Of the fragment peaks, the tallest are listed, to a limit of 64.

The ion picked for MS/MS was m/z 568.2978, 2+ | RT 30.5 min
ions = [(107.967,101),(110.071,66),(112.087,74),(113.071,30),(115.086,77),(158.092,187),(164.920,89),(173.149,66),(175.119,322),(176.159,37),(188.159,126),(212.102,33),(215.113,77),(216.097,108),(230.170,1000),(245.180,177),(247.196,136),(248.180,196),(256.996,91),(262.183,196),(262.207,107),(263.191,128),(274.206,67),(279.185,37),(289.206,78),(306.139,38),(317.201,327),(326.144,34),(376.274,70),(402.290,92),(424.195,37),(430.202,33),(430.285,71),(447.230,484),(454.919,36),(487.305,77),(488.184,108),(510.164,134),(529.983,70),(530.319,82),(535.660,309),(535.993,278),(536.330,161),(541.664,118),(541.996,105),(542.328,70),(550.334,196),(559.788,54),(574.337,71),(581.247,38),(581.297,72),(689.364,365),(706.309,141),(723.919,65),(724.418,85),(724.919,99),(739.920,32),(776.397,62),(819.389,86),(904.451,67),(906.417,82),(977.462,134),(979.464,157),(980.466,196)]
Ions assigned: imm(R-17) = 112.09, y1-17 = 158.09, y1 = 175.12, y2-17 = 215.11, intact tag = 230.17, a1 = 289.21, b1 = 317.20, a2 = 402.29, y4-17 = 430.20, b2 = 430.29, y4 = 447.23, b3 = 487.31, parent-17^2 = 559.79, b4 = 574.34, b5 = 689.36, y7 = 706.31, b6 = 776.40, y8 = 819.39, b7 = 904.45
Assignment: [TMT6plex]-SIGSDSQGR (0.99)
Formula: C42[13C]4H79N14[15N]O18
Theoretical neutral mass: 1134.5832 Da
Intensity explained: 44%
Backbone bonds with an ion: 8 of 8
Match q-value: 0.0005
Protein: Pericentriolar material 1 protein (Pcm1, Q9R0L6)
Residues the ladder does not order: none

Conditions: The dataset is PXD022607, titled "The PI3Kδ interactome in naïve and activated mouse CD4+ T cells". The sample was obtained from Mus musculus. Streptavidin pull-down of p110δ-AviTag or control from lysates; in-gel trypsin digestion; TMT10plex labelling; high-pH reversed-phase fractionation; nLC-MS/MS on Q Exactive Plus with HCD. Sample conditions: material: CD4+ T cell blasts; extract: streptavidin affinity purification; mixed: p110δ-AviTag vs control pull-down, unstimulated vs TCR-stimulated. Peptides were generated by digestion with trypsin. Acquisition: HCD on Q Exactive Plus.